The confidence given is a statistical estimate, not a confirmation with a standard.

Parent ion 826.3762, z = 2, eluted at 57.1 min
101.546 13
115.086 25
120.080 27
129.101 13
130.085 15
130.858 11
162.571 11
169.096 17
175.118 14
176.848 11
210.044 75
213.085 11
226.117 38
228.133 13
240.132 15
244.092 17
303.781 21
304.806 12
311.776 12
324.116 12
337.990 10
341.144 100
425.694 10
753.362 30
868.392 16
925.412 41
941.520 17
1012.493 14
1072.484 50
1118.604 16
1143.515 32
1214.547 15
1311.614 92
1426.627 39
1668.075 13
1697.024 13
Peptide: PQDPAAFGDSFAAMAR - 0.99
PTMs: none
Molecular formula: C72H106N20O23S
Theoretical neutral mass: 1650.7460 Da
Bond coverage: 9 of 15
Protein: Lysosomal alpha-glucosidase-like (LOC116308764, A0A6P8J4W8)
Location: 642-657
Fragment assignments:
- b3, 341.144
- y13, 1311.614
- y10, 1072.484
- y9, 925.412
- y14, 1426.627
- b2, 226.117
- y11, 1143.515
- y7, 753.362
- imm. F, 120.080
- internal-QD, 244.092
- internal-PA, 169.096
- y8, 868.392
- y12, 1214.547
- internal-PAA, 240.132
- y1, 175.118
- b3-NH3, 324.116
- internal-DP, 213.085
- y8-H2O²⁺, 425.694

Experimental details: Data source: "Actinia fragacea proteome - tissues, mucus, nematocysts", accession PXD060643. Biological source: Actinia fragacea. Digestion enzyme: trypsin. Instrument: Q Exactive HF, HCD.